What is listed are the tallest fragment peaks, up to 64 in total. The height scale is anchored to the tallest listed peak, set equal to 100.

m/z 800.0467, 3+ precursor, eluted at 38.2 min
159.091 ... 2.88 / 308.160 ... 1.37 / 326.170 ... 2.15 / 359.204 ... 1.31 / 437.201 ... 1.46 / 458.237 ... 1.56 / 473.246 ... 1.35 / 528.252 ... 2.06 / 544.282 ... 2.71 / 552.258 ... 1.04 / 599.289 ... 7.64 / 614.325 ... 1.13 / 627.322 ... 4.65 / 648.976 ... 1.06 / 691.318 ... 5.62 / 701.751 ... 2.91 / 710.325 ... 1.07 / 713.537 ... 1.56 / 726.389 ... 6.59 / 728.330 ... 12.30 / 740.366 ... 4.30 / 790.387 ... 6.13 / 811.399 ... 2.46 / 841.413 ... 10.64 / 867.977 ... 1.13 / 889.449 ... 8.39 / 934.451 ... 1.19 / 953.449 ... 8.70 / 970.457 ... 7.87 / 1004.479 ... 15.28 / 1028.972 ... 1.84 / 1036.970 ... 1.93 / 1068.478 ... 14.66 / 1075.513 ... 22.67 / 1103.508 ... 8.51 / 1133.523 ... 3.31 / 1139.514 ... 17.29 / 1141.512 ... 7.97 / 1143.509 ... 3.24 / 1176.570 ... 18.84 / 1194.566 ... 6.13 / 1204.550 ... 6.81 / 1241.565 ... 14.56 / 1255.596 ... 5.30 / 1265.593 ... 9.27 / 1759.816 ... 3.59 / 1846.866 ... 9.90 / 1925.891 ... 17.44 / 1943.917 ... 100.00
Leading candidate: [Gln->pyro-Glu]-QLTEPSGNRLDAYEIEASHER
ID confidence: 0.99
Mods: cyclisation to pyroglutamate on the N-terminus; Theoretical neutral mass: 2397.1197 Da; Precursor error: -0.6 ppm; Cleavages seen: 11 of 20
What each peak is:
159.091 ... 2.88 "none" / 308.160 ... 1.37 "b3-H2O" / 326.170 ... 2.15 "b3" / 359.204 ... 1.31 "none" / 437.201 ... 1.46 "b4-H2O" / 458.237 ... 1.56 "none" / 473.246 ... 1.35 "none" / 528.252 ... 2.06 "y4" / 544.282 ... 2.71 "none" / 552.258 ... 1.04 "b5" / 599.289 ... 7.64 "y5" / 614.325 ... 1.13 "none" / 627.322 ... 4.65 "none" / 648.976 ... 1.06 "none" / 691.318 ... 5.62 "none" / 701.751 ... 2.91 "none" / 710.325 ... 1.07 "y6-H2O" / 713.537 ... 1.56 "none" / 726.389 ... 6.59 "none" / 728.330 ... 12.30 "y6" / 740.366 ... 4.30 "none" / 790.387 ... 6.13 "none" / 811.399 ... 2.46 "none" / 841.413 ... 10.64 "y7" / 867.977 ... 1.13 "none" / 889.449 ... 8.39 "none" / 934.451 ... 1.19 "none" / 953.449 ... 8.70 "none" / 970.457 ... 7.87 "y8" / 1004.479 ... 15.28 "none" / 1028.972 ... 1.84 "none" / 1036.970 ... 1.93 "y18++" / 1068.478 ... 14.66 "none" / 1075.513 ... 22.67 "none" / 1103.508 ... 8.51 "b20-H2O++" / 1133.523 ... 3.31 "y9" / 1139.514 ... 17.29 "none" / 1141.512 ... 7.97 "none" / 1143.509 ... 3.24 "none" / 1176.570 ... 18.84 "b11-H2O" / 1194.566 ... 6.13 "b11" / 1204.550 ... 6.81 "y10" / 1241.565 ... 14.56 "none" / 1255.596 ... 5.30 "none" / 1265.593 ... 9.27 "b12" / 1759.816 ... 3.59 "y15" / 1846.866 ... 9.90 "y16" / 1925.891 ... 17.44 "y17-H2O" / 1943.917 ... 100.00 "y17"

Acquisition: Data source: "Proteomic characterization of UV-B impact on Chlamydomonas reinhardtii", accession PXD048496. The specimen is from Chlamydomonas reinhardtii. Experimental condition: material: cells, membrane-enriched pellet; treatment: UV-B; time: 16 h; medium: High Salt Medium. Peptides were produced with trypsin as the protease. Instrument for these spectra: Q Exactive HF.